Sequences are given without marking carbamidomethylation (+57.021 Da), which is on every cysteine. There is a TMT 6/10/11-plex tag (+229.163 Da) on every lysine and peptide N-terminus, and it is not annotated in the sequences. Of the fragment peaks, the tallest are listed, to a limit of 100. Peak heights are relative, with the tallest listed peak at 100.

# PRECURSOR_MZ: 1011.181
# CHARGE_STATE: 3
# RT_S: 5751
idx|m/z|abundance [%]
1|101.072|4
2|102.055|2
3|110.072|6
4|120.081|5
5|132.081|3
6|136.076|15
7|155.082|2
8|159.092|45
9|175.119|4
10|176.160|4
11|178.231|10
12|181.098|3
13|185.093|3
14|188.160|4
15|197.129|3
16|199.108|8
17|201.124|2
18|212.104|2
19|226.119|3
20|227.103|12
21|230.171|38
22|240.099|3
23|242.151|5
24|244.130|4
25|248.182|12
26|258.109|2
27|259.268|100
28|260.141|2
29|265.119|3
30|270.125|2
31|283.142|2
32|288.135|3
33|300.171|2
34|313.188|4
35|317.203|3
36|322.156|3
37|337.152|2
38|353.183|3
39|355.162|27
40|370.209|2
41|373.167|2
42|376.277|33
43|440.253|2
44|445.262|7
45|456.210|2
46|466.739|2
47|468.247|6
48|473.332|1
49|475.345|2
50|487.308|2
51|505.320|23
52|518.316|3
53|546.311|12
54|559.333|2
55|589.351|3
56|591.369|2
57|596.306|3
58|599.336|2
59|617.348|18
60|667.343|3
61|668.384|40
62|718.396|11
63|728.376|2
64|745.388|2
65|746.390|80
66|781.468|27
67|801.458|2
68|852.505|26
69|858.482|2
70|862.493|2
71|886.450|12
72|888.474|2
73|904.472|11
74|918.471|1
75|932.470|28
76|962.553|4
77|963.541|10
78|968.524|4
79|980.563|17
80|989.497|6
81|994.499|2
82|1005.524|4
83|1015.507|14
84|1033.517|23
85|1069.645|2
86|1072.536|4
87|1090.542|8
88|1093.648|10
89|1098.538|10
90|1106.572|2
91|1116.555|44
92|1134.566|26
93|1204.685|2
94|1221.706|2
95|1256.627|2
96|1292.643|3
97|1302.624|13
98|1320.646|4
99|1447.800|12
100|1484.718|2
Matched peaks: 101.072 imm. Q | 102.055 imm. E | 136.076 imm. Y | 159.092 imm. W | 181.098 internal-TP-H2O | 199.108 internal-TP | 227.103 internal-PE | 230.171 cleaved tag | 240.099 internal-EQ-H2O | 242.151 internal-QL | 258.109 internal-EQ | 260.141 internal-WT-CO | 265.119 internal-YT | 270.125 internal-WT-H2O | 288.135 internal-WT | 313.188 internal-LQA | 317.203 b1+ | 337.152 internal-PEQ-H2O | 355.162 internal-PEQ | 370.209 internal-QLQ | 376.277 y1+ | 445.262 b2+ | 456.210 internal-TPEQ | 468.247 internal-PEQL | 487.308 y2-H2O+ | 505.320 y2+ | 518.316 a3+ | 546.311 b3+ | 589.351 a4+ | 596.306 internal-PEQLQ | 599.336 b4-H2O+ | 617.348 b4+ | 667.343 internal-PEQLQA | 668.384 y3+ | 718.396 a5+ | 728.376 b5-H2O+ | 746.390 b5+ | 781.468 y4+ | 852.505 y5+ | 904.472 a6+ | 932.470 b6+ | 962.553 y6-H2O+ | 963.541 y6-NH3+ | 980.563 y6+ | 1005.524 a7+ | 1015.507 b7-H2O+ | 1033.517 b7+ | 1093.648 y7+ | 1106.572 a8+ | 1116.555 b8-H2O+ | 1134.566 b8+ | 1204.685 y8-NH3+ | 1221.706 y8+ | 1292.643 a9+ | 1302.624 b9-H2O+ | 1320.646 b9+ | 1447.800 y10+
Candidate: SQTAEWTTWYTPEQLQALYEK [fairly high]
Explained intensity: 74% | Bond coverage: 18 of 20 | Source protein: Uncharacterized protein YjaZ (yjaZ, O31596) | Measured neutral mass: 3030.521 Da

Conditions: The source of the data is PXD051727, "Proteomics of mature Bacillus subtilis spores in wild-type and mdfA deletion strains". Sample species: Bacillus subtilis PY79. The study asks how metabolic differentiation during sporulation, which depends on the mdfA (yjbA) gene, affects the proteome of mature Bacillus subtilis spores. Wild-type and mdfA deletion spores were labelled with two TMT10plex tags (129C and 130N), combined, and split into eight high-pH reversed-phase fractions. Experimental condition: strain: PY79; material: mature spores; extract: high pH reversed-phase peptide fraction; fraction: 5. Cleavage enzyme: trypsin. Instrument of acquisition: Orbitrap Fusion.